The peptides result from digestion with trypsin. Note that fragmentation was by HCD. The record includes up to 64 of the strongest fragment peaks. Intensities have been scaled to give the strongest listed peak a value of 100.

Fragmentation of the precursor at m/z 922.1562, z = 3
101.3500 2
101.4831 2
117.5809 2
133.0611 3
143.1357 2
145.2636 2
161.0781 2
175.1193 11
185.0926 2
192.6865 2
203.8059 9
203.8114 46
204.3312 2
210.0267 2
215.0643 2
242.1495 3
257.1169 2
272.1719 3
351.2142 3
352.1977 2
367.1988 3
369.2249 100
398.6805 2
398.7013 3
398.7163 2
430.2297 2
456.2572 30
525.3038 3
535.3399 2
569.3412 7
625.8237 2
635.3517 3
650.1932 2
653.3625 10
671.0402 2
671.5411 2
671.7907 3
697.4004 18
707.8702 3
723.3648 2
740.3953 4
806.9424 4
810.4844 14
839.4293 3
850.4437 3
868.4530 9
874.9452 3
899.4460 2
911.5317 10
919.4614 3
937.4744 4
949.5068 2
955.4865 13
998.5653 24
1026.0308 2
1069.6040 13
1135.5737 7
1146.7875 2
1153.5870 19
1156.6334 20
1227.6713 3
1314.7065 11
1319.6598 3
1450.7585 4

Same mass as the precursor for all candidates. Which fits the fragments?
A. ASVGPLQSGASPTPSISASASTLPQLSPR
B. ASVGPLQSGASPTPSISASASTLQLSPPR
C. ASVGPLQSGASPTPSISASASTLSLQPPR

Best fit: B
Matched b and y ions: 17 for A, 20 for B and 18 for C.

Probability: 99%
Peak assignments:
y1: 175.1193
y2: 272.1719
y3: 369.2249
y4: 456.2572
y5: 569.3412
y6: 697.4004
y7: 810.4844
y8: 911.5317
y9: 998.5653
y10: 1069.6040
y11: 1156.6334
y12: 1227.6713
y13: 1314.7065
b6: 525.3038
b7: 653.3625
b8: 740.3953
b10: 868.4530
b11: 955.4865
b13: 1153.5870
b16: 1450.7585
y3-H2O: 351.2142
y3-NH3: 352.1977
b7-H2O: 635.3517
b8-NH3: 723.3648
b10-H2O: 850.4437
b11-H2O: 937.4744
b13-H2O: 1135.5737
b15-H2O: 1319.6598
SP internal: 185.0926
LQ internal: 242.1495
STLQ internal: 430.2297